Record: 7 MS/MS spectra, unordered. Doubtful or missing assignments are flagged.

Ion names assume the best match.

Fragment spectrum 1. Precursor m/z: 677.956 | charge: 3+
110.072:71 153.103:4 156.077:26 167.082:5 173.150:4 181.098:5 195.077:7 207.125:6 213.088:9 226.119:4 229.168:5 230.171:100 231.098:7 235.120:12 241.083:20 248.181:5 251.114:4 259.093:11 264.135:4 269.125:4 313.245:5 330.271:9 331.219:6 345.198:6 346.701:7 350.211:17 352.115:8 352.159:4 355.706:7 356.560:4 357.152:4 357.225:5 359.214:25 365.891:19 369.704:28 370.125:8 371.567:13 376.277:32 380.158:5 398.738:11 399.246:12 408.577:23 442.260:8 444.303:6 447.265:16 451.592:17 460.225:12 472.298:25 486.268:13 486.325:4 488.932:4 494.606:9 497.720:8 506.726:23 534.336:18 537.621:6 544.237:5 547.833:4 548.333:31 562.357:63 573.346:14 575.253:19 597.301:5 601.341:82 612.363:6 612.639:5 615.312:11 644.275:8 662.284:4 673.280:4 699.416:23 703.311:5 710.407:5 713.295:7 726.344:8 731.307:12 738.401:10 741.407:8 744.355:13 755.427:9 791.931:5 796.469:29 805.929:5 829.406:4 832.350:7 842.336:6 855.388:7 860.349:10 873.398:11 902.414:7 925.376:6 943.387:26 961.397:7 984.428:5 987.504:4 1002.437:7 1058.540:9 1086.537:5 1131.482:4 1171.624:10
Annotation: y1 +K[TMT6plex] 376.277; y2 +W 562.357; y3 +H 699.416; y3 2+ 350.211; y4 +P 796.469; y4 2+ 398.738; y5 2+ +P 447.265; b1 +[TMT6plex]-D 345.198; b2 +D 460.225; b3 +D 575.253; b4 +S 662.284; b4-H2O 644.275; b5-H3PO4 731.307; b6-H3PO4 860.349; Imm-H 110.072; cleaved tag 230.171
Top hit: [TMT6plex]-DDDSS[Phospho]ET[Phospho]PPHWK[TMT6plex] (likely); [TMT6plex]-DDDS[Phospho]SET[Phospho]PPHWK[TMT6plex] (unlikely)

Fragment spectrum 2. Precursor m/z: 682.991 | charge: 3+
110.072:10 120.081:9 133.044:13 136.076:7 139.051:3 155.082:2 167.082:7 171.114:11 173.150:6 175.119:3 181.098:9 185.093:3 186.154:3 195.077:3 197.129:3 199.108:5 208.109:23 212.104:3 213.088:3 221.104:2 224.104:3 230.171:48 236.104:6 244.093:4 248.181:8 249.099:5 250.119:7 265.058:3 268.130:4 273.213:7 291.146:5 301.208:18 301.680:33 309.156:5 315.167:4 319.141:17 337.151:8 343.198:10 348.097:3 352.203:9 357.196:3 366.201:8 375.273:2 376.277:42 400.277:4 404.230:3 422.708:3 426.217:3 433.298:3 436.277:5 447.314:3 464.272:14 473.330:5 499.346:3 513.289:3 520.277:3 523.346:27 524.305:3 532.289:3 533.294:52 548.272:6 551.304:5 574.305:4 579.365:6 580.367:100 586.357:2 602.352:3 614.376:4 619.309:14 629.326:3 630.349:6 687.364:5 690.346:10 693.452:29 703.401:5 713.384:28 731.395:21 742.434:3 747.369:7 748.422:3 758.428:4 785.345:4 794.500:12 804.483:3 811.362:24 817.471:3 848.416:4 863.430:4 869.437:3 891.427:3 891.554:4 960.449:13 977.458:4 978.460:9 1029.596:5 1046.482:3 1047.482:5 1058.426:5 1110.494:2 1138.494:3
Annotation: y1 +K[TMT6plex] 376.277; y2 +F 523.346; y3 +G 580.367; y4 +L 693.452; y5 +T 794.500; y6 +P 891.554; b1 +[TMT6plex]-A 301.208; b2 +Y 464.272; b3-H3PO4 533.294; b4-H3PO4 630.349; b5-H3PO4 731.395; b5-H2O 811.362; b6-H3PO4 891.427; b7-H3PO4 1058.426; a1 273.213; a2 436.277; LG internal 171.114; PT-H2O internal 181.098; PT internal 199.108; S[Phospho]P internal 265.058; Imm-F 120.081; Imm-C(cam) 133.044; Imm-Y 136.076; cleaved tag 230.171
Top hit: [TMT6plex]-AYS[Phospho]PTC[Carbamidomethyl]S[Phospho]PTLGFK[TMT6plex] (likely); [TMT6plex]-AYSPT[Phospho]C[Carbamidomethyl]S[Phospho]PTLGFK[TMT6plex] (unlikely)

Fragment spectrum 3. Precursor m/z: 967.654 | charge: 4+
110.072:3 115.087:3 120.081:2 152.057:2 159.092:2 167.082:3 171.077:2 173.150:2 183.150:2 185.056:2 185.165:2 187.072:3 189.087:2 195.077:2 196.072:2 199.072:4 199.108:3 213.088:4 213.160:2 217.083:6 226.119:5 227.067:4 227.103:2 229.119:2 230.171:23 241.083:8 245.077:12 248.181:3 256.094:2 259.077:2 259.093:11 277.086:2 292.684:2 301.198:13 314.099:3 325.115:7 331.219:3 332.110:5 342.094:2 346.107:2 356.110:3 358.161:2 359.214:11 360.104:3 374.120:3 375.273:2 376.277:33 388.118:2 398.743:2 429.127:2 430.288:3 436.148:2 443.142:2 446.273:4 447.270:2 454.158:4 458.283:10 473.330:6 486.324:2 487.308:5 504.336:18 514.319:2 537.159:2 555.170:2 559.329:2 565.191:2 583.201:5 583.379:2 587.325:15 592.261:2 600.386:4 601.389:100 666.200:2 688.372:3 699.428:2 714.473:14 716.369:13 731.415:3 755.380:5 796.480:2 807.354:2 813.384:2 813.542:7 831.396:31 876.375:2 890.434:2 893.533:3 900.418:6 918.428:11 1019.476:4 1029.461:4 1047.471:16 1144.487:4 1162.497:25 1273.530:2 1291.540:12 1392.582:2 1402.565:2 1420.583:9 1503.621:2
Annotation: y1 +K[TMT6plex] 376.277; y2 +Q 504.336; y3 +P 601.389; y3 2+ 301.198; y4 +I 714.473; y5 +V 813.542; b1 +[TMT6plex]-E 359.214; b2 +V 458.283; b3 +E 587.325; b4 +E 716.369; b5 +D 831.396; b6 +S 918.428; b7 +E 1047.471; b8 +D 1162.497; b9 +E 1291.540; b10 +E 1420.583; y2-H2O 486.324; y2-NH3 487.308; y3-H2O 583.379; y3-NH3 2+ 292.684; b5-H2O 813.384; b6-H2O 900.418; b7-H2O 1029.461; b8-H2O 1144.487; b9-H2O 1273.530; b10-H2O 1402.565; b11-CH4SO 1503.621; a1 331.219; a2 430.288; a3 559.329; a4 688.372; a6 890.434; a7 1019.476; a10 1392.582; VI-CO internal 185.165; GE internal 187.072; SE-CO internal 189.087; SE-H2O internal 199.072; VI internal 213.160; SE internal 217.083; PQ internal 226.119; ED-H2O internal 227.067; VE internal 229.119; EE-H2O internal 241.083; ED internal 245.077; EM[Oxidation]-H2O internal 259.077; EE internal 259.093; EM[Oxidation] internal 277.086; EDS-H2O internal 314.099; EDS internal 332.110; DED-H2O internal 342.094; EED-H2O internal 356.110; VEE internal 358.161; DED internal 360.104; EED internal 374.120; cleaved tag 230.171
Top hit: [TMT6plex]-EVEEDSEDEEM[Oxidation]S[Phospho]EDEDDSSGEEEVVIPQK[TMT6plex] (unlikely); [TMT6plex]-EVEEDSEDEEM[Oxidation]SEDEDDS[Phospho]SGEEEVVIPQK[TMT6plex] (unlikely); [TMT6plex]-EVEEDSEDEEM[Oxidation]SEDEDDSS[Phospho]GEEEVVIPQK[TMT6plex] (unlikely)

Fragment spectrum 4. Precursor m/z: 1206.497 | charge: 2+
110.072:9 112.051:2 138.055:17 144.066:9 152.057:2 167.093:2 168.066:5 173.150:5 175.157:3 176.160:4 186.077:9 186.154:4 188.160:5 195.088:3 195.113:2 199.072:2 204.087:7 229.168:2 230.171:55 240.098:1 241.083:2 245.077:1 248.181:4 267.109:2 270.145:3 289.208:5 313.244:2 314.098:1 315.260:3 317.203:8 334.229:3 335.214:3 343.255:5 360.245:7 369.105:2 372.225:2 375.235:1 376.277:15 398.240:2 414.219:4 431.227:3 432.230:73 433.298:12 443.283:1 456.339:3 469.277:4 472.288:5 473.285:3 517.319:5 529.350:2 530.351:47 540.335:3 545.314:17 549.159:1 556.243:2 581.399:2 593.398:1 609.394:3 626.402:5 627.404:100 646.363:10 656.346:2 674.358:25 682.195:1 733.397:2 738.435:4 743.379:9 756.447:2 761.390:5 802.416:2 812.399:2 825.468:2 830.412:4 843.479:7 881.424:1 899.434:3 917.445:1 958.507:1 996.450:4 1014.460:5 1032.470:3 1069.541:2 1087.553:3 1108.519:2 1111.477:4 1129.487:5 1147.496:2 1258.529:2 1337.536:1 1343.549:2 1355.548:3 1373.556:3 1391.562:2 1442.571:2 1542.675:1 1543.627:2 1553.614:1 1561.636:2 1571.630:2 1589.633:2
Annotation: y1 +K[TMT6plex] 376.277; y2 +G 433.298; y3 +P 530.351; y4 +P 627.404; y5 +E 756.447; b1 +[TMT6plex]-S 317.203; b2 +D 432.230; b3 +I 545.314; b4 +E 674.358; b5 +S 761.390; y4-H2O 609.394; y5-H2O 738.435; y6-H3PO4 825.468; y8-H3PO4 1069.541; y12-H3PO4 1553.614; b2-H2O 414.219; b4-H2O 656.346; b5-H2O 743.379; b6-H3PO4 830.412; b7-H3PO4 917.445; b8-H3PO4 1032.470; b9-H3PO4 1147.496; b11-H3PO4 1391.562; a1 289.208; a3 517.319; a4 646.363; a5 733.397; PP internal 195.113; DE internal 245.077; cleaved tag 230.171
Top hit: [TMT6plex]-SDIESS[Phospho]SDDEDS[Phospho]EPPGK[TMT6plex] (unlikely); [TMT6plex]-SDIESS[Phospho]S[Phospho]DDEDSEPPGK[TMT6plex] (unlikely); [TMT6plex]-SDIESSS[Phospho]DDEDS[Phospho]EPPGK[TMT6plex] (unlikely)

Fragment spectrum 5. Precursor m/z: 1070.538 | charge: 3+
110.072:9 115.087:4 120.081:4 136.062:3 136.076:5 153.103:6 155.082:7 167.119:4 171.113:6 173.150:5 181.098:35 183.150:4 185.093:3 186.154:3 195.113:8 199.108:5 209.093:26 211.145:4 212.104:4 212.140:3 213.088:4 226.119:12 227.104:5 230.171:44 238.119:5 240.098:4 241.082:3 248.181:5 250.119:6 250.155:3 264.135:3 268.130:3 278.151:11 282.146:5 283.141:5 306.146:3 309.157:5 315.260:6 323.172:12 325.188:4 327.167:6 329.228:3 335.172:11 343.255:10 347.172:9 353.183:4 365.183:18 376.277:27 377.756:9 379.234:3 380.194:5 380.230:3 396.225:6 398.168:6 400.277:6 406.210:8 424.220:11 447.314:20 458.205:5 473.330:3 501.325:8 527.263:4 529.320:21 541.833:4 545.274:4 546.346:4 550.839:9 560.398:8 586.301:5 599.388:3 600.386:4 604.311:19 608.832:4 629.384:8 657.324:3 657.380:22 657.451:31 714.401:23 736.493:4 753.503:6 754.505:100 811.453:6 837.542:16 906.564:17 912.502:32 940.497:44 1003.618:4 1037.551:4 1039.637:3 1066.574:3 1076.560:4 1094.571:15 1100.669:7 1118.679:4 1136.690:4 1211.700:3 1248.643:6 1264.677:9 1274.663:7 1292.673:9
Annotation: y1 +K[TMT6plex] 376.277; y2 +A 447.314; y3 +L 560.398; y4 +P 657.451; y4 2+ 329.228; y5 +P 754.505; y5 2+ 377.756; y8 +PST 1039.637; y9 +P 1136.690; b1 +[TMT6plex]-L 343.255; b2 +G 400.277; b3 +E 529.320; b4 +Q 657.380; b5 +G 714.401; b6 +P 811.453; b7 +E 940.497; b8 +P 1037.551; b9 +G 1094.571; b11 +PT 1292.673; y6-H2O 837.542; y9-H2O 1118.679; b9-H2O 1076.560; b11-H2O 1274.663; a1 315.260; a3 501.325; a4 629.384; a7 912.502; a9 1066.574; a11 1264.677; GP internal 155.082; PP-CO internal 167.119; PT-CO internal 171.113; PT-H2O internal 181.098; PL-CO internal 183.150; PS internal 185.093; PP internal 195.113; PT internal 199.108; PE-H2O internal 209.093; PL internal 211.145; PQ internal 226.119; PE internal 227.104; PPS-H2O internal 264.135; PPS internal 282.146; QGP internal 283.141; PPQ internal 323.172; PGPT internal 353.183; PPLA internal 379.234; TPPQ internal 424.220; cleaved tag 230.171
Top hit: [TMT6plex]-LGEQGPEPGPTPPQT[Phospho]PT[Phospho]PPSTPPLAK[TMT6plex] (possible); [TMT6plex]-LGEQGPEPGPTPPQT[Phospho]PTPPST[Phospho]PPLAK[TMT6plex] (unlikely); [TMT6plex]-LGEQGPEPGPTPPQTPT[Phospho]PPST[Phospho]PPLAK[TMT6plex] (unlikely); [TMT6plex]-LGEQGPEPGPT[Phospho]PPQT[Phospho]PTPPSTPPLAK[TMT6plex] (unlikely)

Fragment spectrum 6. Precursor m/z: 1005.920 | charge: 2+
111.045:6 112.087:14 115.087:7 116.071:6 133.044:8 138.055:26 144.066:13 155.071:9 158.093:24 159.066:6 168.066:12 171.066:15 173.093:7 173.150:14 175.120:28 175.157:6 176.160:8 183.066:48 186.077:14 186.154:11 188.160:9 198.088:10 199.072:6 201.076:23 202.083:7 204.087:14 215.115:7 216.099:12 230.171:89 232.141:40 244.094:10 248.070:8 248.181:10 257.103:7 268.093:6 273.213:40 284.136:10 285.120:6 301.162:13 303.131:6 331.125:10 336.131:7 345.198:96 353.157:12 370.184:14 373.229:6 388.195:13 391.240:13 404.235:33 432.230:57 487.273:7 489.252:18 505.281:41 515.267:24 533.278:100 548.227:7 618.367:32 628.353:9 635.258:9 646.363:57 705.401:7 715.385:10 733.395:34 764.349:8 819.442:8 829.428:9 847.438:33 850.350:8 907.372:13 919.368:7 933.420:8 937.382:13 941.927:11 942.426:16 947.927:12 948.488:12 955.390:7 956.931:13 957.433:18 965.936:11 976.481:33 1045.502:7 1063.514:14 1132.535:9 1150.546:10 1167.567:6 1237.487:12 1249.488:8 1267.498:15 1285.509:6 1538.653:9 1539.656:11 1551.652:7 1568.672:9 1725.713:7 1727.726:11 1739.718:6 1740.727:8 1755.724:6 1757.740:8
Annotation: y1 +R 175.120; y2 +G 232.141; b1 +[TMT6plex]-D 345.198; b2 +S 432.230; b3 +T 533.278; b4 +I 646.363; b5 +S 733.395; b6 +N 847.438; b7 +E 976.481; b8 +S 1063.514; b9 +S 1150.546; y1-NH3 158.093; y2-NH3 215.115; y3-H3PO4 301.162; y4-H3PO4 388.195; y5-H3PO4 548.227; y6-H3PO4 635.258; y8-H3PO4 850.350; y9-H3PO4 937.382; y12-H3PO4 1267.498; y15-H3PO4 1568.672; b3-H2O 515.267; b4-H2O 628.353; b5-H2O 715.385; b6-H2O 829.428; b8-H2O 1045.502; b9-H2O 1132.535; a2 404.235; a3 505.281; a4 618.367; a5 705.401; a6 819.442; a7 948.488; prec-H3PO4 2+ 956.931; SQ-H2O internal 198.088; SN internal 202.083; SQ internal 216.099; NE internal 244.094; SC[Carbamidomethyl] internal 248.070; SSQ-H2O internal 285.120; SSQ internal 303.131; SNE internal 331.125; Imm-R-NH3 112.087; Imm-C(cam) 133.044; cleaved tag 230.171; prec-H3PO4 2+ isotope 957.433
Top hit: [TMT6plex]-DSTISNESSQSC[Carbamidomethyl]SS[Phospho]GR (probable)

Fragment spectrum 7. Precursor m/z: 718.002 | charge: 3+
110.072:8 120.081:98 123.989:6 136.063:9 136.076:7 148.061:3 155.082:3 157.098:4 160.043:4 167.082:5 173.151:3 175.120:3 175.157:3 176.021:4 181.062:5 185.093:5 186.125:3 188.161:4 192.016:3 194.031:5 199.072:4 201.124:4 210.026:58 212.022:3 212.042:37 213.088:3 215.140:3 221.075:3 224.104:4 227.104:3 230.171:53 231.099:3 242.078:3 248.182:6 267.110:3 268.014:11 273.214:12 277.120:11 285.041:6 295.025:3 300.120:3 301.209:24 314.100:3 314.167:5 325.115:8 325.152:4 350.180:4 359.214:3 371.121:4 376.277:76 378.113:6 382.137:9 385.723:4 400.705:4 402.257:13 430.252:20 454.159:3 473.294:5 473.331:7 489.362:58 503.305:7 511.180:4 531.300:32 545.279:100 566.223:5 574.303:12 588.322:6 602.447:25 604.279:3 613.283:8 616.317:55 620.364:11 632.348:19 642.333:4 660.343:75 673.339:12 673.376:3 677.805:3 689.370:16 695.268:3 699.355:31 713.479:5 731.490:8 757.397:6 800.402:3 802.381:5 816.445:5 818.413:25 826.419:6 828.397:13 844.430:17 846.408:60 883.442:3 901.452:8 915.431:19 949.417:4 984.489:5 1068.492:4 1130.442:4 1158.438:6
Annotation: y1 +K[TMT6plex] 376.277; y2 +I 489.362; y3 +L 602.447; y4 +E 731.490; b1 +[TMT6plex]-A 301.209; b2 +T 402.257; b3 +E 531.300; b4 +E 660.343; b5 +P 757.397; b6 +S 844.430; b7 +G 901.452; y4-H2O 713.479; b4-H2O 642.333; b6-H2O 826.419; b7-H2O 883.442; b8-H3PO4 984.489; a1 273.214; a3 503.305; a4 632.348; a6 816.445; cleaved tag 230.171
Top hit: [TMT6plex]-ATEEPSGT[Phospho]GS[Phospho]DELIK[TMT6plex] (confident)

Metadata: The sample analysed here came from Mus musculus.